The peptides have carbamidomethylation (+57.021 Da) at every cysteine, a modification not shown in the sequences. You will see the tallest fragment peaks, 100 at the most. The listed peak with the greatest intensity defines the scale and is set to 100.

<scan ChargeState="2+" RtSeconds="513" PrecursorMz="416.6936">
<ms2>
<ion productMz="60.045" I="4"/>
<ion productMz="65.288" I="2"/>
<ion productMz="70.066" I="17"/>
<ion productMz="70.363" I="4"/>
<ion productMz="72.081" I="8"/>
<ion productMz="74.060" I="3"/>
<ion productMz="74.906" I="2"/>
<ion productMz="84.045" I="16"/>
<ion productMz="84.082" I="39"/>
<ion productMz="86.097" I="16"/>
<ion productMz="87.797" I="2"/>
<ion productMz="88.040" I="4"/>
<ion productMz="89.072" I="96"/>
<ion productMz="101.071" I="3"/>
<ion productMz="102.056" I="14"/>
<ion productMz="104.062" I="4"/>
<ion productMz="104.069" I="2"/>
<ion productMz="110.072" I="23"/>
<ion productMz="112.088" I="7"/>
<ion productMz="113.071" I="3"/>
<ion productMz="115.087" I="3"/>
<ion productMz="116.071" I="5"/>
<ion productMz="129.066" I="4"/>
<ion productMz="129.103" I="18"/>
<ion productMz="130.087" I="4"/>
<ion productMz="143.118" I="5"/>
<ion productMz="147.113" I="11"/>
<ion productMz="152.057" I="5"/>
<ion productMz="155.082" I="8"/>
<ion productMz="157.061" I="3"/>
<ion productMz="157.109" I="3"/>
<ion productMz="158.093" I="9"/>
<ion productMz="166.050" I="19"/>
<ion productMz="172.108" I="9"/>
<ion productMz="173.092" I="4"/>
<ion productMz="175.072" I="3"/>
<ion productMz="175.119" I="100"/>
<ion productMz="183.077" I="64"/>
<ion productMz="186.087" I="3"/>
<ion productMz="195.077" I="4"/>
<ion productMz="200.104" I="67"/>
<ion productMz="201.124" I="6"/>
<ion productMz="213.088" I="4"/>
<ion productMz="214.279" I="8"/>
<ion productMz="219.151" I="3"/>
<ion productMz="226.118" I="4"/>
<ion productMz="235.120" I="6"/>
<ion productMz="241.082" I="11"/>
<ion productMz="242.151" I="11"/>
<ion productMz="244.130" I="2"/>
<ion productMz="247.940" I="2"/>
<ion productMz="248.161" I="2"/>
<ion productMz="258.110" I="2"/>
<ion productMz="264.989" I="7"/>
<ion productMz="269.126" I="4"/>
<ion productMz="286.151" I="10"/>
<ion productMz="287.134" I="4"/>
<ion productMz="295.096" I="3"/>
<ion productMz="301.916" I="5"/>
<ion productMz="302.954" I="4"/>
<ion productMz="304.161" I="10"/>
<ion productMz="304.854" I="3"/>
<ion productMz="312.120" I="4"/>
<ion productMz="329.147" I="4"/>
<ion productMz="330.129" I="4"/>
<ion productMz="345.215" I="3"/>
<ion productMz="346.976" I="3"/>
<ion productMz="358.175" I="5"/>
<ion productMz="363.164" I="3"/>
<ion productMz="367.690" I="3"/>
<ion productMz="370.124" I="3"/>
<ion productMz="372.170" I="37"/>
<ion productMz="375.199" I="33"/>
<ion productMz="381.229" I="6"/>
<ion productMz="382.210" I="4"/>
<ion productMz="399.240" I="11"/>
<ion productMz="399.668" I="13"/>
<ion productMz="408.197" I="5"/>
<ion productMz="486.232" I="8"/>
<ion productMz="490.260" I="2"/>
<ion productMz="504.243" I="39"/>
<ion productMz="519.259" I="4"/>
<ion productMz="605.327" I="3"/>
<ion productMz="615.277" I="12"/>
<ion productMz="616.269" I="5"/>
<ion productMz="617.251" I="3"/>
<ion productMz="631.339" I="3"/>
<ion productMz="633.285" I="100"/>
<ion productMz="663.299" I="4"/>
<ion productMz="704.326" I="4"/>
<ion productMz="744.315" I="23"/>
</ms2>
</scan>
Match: AQEEAER (leaning)
Precursor neutral mass: 831.373 Da
Ion assignments: 84.045 (immonium E-H2O) | 101.071 (immonium Q) | 102.056 (immonium E) | 112.088 (immonium R-NH3) | 157.109 (y1-H2O) | 158.093 (y1-NH3) | 172.108 (a2) | 175.119 (y1) | 183.077 (b2-NH3) | 200.104 (b2) | 258.110 (internal QE) | 286.151 (y2-H2O) | 287.134 (y2-NH3) | 304.161 (y2) | 312.120 (b3-NH3) | 329.147 (b3) | 330.129 (internal EEA) | 358.175 (y3-NH3) | 372.170 (y6-H2O++) | 375.199 (y3) | 486.232 (y4-H2O) | 504.243 (y4) | 615.277 (y5-H2O) | 633.285 (y5) | 744.315 (y6-NH3)

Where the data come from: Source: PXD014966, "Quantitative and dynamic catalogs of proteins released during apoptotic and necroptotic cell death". The biological material was derived from Homo sapiens. Sample conditions: time: 3 h; method: label-free. The digest was prepared with trypsin. The data were collected using HCD fragmentation.